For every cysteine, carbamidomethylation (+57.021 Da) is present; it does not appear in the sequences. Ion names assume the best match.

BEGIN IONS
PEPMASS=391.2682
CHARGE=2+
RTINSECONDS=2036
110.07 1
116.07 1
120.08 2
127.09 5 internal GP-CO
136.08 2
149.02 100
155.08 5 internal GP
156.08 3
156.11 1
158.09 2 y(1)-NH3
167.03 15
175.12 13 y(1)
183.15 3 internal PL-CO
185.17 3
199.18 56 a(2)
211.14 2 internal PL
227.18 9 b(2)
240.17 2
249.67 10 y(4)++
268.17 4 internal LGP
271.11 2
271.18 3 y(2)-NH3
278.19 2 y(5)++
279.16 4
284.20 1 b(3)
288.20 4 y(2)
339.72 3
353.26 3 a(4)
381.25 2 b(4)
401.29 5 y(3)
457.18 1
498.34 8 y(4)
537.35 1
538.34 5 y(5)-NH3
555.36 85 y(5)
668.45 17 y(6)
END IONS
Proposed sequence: LLGPLLR [0.98]
Theoretical neutral mass: 780.5222 Da | Mass error: -0.4 ppm | Intensity explained: 63% | Bonds covered: 6 of 6 | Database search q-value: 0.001 | Measured neutral mass: 780.522 Da | Order taken from the database: none

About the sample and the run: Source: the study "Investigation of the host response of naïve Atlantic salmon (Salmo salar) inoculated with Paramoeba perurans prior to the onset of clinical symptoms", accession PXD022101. Species sampled: Salmo salar. Sample details: material: blood serum. The enzyme used for digestion was trypsin. MS2 spectra: HCD, acquired on Q Exactive.